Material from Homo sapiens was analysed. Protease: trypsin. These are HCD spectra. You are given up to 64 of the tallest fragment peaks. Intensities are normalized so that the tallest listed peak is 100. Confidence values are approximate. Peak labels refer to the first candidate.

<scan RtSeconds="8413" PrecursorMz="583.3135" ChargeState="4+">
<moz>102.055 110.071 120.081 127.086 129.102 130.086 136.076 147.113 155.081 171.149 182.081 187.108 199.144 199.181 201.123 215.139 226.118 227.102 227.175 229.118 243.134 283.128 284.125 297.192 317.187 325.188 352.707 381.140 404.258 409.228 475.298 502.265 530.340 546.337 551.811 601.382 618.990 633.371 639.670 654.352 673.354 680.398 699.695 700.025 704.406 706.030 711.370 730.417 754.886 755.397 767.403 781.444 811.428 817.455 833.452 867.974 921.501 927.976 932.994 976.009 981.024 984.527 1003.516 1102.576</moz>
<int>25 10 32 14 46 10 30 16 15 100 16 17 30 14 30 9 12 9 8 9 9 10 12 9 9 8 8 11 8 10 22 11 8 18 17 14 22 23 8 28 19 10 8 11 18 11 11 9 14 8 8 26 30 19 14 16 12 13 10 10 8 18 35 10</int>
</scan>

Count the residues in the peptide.
The peptide is 21 residues long.

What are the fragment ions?
- 147.11: y1 +K
- 530.34: y4 +NIR
- 601.38: y5 +A
- 730.42: y6 +E
- 817.46: y7 +S
- 409.23: y7++
- 1003.52: y9 +GE
- 502.27: y9++
- 1102.58: y10 +V
- 754.89: y13++ +N[Deamidated]KY
- 811.43: y14++ +L
- 867.97: y15++ +I
- 981.02: y17++ +PE
- 654.35: y17+++
- 673.35: y18+++ +G
- 711.37: y19+++ +N
- 199.14: b2 +VV
- 129.10: y1-H2O
- 130.09: y1-NH3
- 171.15: a2
- 127.09: internal GP-CO
- 155.08: internal GP
- 199.18: internal IL-CO
- 201.12: internal LN[Deamidated]-CO
- 215.14: internal EI-CO
- 227.10: internal PE
- 227.18: internal IL
- 229.12: internal LN[Deamidated]
- 243.13: internal EI
- 284.13: internal GPE
- 102.06: imm E
- 136.08: imm Y

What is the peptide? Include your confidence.
VVNGPEILN[Deamidated]KYVGESEANIRK
ID confidence: fairly confident